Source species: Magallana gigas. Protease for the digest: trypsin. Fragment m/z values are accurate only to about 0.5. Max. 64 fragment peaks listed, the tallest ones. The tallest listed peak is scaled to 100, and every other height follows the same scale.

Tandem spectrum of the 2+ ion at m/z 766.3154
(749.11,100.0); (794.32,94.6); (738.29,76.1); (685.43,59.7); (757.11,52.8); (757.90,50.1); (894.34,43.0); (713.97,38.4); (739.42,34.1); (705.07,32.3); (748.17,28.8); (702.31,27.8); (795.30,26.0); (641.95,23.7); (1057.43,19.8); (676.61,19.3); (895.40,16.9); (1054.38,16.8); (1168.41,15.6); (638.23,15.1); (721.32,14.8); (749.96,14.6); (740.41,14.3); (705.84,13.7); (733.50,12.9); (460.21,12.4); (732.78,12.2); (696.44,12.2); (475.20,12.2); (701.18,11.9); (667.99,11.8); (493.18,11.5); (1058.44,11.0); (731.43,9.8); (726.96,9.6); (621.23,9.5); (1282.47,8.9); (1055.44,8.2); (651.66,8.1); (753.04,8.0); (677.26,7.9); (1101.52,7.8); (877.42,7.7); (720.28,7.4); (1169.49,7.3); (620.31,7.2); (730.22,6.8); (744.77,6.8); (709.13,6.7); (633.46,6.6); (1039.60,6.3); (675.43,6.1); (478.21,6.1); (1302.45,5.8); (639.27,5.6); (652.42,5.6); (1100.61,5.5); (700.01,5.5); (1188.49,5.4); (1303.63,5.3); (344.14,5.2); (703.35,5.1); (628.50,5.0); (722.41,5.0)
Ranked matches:
- NDNMYRPYNNSGS: 0.99
Molecular formula: C62H90N20O24S; Error: +0.3 ppm; Share of listed intensity explained: 59%; Backbone bonds with an ion: 10 of 12; Observed mass: 1530.616 Da; Cleavage: one end was not made by the enzyme
Identified fragments: 794.32 b6 | 738.29 y7 | 685.43 b11^2 | 757.11 prec-H2O^2 | 894.34 y8 | 713.97 b12^2 | 739.42 y7 M+1 | 795.30 b6 M+1 | 641.95 b10^2 | 1057.43 y9 | 895.40 y8 M+1 | 1054.38 b8 | 1168.41 b9 | 638.23 b5 | 721.32 y7-NH3 | 460.21 y5-H2O | 475.20 b4 | 1058.44 y9 M+1 | 621.23 b5-NH3 | 1282.47 b10 | 1055.44 b8 M+1 | 651.66 y11^2 | 877.42 y8-NH3 | 720.28 y7-H2O | 1169.49 b9 M+1 | 620.31 b5-H2O | 478.21 y5 | 1302.45 y11 | 639.27 b5 M+1 | 1188.49 y10 | 1303.63 y11 M+1 | 344.14 b3 | 722.41 y7-NH3 M+1